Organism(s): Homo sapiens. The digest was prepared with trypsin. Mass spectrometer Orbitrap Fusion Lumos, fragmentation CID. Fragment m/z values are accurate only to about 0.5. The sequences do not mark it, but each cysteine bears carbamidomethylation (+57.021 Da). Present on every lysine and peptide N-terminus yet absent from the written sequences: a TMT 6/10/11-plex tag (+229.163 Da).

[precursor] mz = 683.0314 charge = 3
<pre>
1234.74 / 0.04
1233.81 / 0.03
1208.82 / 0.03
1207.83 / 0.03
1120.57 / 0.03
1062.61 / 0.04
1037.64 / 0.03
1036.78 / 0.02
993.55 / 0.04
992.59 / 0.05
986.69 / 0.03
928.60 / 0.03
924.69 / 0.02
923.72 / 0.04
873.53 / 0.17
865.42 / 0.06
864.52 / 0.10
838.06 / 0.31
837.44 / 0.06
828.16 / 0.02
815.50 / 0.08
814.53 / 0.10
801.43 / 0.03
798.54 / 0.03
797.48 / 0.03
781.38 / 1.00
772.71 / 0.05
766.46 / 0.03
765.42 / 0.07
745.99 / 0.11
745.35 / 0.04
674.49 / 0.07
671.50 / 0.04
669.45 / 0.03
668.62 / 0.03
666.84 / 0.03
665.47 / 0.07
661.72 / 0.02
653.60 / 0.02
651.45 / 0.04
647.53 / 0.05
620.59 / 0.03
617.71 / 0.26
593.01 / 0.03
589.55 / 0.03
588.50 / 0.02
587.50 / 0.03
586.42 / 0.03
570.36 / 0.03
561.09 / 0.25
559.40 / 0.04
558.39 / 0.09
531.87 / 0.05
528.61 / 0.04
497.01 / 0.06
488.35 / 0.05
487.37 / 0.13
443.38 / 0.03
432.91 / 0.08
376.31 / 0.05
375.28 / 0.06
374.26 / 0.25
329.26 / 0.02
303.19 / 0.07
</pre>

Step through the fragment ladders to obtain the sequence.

The precursor sits at m/z 683.0314 with charge 3+, so the neutral mass is 2046.072 Da.

y series, read from the C-terminus, beginning at water plus a proton (19.018):
y2 303.19: +284.17 = a gap consistent with F + H, or H + M(+15.99), or Q + R
y3 374.26: +71.07 = A
y4 487.37: +113.11 = L/I
y5 558.39: +71.02 = A
y7 814.53: +256.14 = a mass that would fit Q + Q
Delta mass, final y ion to intact peptide (MH+): 1232.55 = an unresolved gap

b ions, from the N-terminus, starting at a proton (1.007):
b(n) 765.42: +764.41 = an unresolved gap
b(n) 864.52: +99.10 = V
b(n) 992.59: +128.07 = Q
b(n) 1120.57: +127.98 = Q
b(n) 1233.81: +113.24 = L/I

That gives [764.41]VQQL[256.14]ALA[284.17]; these steps do not settle the rest. Each L may be isoleucine.

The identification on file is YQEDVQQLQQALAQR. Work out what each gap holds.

764.41 Da is [TMT6plex]-YQED, whose residues add up to 764.354.
256.14 Da is QQ, whose residues add up to 256.117.
284.17 Da is QR, whose residues add up to 284.160.
Peptide mass: 2046.070 Da (calculated).

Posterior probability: 0.99
Assignments: y2 = 303.19; y3 = 374.26; y3 M+1 = 375.28; b5(2+) = 432.91; y4 = 487.37; y4 M+1 = 488.35; y5 = 558.39; y5 M+1 = 559.40; b7(2+) = 561.09; b8(2+) = 617.71; b4 = 765.42; b4 M+1 = 766.46; b11(2+) = 781.38; y7-NH3 = 797.48; y7 = 814.53; y14(2+) = 828.16; b5 = 864.52; b5 M+1 = 865.42; b6 = 992.59; b7 = 1120.57; b8 = 1233.81